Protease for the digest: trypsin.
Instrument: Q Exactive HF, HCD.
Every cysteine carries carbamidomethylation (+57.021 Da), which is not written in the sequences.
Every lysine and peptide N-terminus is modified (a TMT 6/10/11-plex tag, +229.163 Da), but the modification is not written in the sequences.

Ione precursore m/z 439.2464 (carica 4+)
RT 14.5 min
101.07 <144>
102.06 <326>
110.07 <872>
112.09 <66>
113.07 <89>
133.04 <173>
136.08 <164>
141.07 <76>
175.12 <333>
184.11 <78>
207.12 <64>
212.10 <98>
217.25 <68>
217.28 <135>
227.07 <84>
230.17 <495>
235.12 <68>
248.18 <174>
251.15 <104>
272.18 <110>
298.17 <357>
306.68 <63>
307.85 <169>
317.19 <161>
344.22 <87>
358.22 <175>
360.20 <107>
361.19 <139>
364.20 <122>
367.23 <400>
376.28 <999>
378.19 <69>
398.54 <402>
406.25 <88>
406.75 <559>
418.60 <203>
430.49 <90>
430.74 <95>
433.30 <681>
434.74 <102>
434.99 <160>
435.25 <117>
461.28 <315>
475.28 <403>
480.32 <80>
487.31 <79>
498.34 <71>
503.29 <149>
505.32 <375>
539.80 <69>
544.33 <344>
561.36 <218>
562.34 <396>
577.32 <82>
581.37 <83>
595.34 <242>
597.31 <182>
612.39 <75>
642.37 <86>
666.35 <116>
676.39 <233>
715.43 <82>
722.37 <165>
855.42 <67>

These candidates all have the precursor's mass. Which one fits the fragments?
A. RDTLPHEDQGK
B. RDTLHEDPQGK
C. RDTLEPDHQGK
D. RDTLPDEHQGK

Candidate A, RDTLPHEDQGK. Looking at matched b and y ions, we get 14 for A, 8 for B, 8 for C and 9 for D.

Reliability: 99%
Annotation: y1 at 376.28, immonium H at 110.07, y2 at 433.30, b5^2 at 406.75, whole tag at 230.17, b6^2 at 475.28, b8^3 at 398.54, y3-NH3 at 544.33, immonium E at 102.06, y4 at 676.39, y3 at 561.36, b8^2 at 597.31, b4^2 at 358.22, b6^3 at 317.19, prec-NH3^4 at 434.99, immonium Q at 101.07, prec-NH3^4 iso1 at 435.25, b7^3 at 360.20, b2^2 at 251.15, prec-H2O^4 at 434.74, b4 at 715.43, b7^2 at 539.80, int(PH) at 235.12, immonium R-NH3 at 112.09, int(PH-CO) at 207.12